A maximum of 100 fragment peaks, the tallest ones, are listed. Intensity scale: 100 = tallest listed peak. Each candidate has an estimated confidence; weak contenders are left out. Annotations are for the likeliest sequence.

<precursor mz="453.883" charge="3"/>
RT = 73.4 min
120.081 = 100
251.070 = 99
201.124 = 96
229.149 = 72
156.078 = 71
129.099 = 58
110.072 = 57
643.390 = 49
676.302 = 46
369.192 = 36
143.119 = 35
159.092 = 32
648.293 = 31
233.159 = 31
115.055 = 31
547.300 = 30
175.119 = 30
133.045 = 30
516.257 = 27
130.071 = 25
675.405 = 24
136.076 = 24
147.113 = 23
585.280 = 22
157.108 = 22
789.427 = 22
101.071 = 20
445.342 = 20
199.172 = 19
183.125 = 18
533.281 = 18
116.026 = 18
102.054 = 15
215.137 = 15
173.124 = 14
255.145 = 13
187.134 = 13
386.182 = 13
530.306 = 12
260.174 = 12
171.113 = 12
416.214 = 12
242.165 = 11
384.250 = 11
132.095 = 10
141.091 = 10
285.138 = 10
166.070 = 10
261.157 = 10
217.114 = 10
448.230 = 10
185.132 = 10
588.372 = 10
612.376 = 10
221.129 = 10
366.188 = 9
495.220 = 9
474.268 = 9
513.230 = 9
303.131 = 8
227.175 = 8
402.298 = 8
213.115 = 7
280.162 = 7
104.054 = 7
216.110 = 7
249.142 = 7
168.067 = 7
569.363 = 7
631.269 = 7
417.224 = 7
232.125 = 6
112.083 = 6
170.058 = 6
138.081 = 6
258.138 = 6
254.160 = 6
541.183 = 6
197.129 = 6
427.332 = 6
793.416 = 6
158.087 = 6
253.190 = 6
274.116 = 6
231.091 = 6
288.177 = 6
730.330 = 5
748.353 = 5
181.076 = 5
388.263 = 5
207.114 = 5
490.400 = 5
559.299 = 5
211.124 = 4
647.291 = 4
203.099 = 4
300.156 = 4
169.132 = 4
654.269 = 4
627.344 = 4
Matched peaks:
102.054 → E immonium
110.072 → H immonium
120.081 → F immonium
156.078 → y1+
221.129 → a2+
255.145 → y2+
386.182 → b3+
495.220 → y4-H2O+
513.230 → y4+
647.291 → b5+
730.330 → b6-H2O+
748.353 → b6+
Candidate sequences:
#1 TFHFNTVEEVH (confidence 0.80)
Measured neutral mass: 1358.627 Da

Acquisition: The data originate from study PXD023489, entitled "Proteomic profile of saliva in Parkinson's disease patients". Sample species: Homo sapiens. Saliva in urea buffer, reduced with TCEP, alkylated with IAA, SP3 bead cleanup, trypsin/Lys-C digestion; nanoAcquity BEH C18 nanoLC (160 min gradient) coupled to Q Exactive, data-dependent top-12, label-free. Sample conditions: material: saliva. Digestion: trypsin. MS/MS acquired on Q Exactive.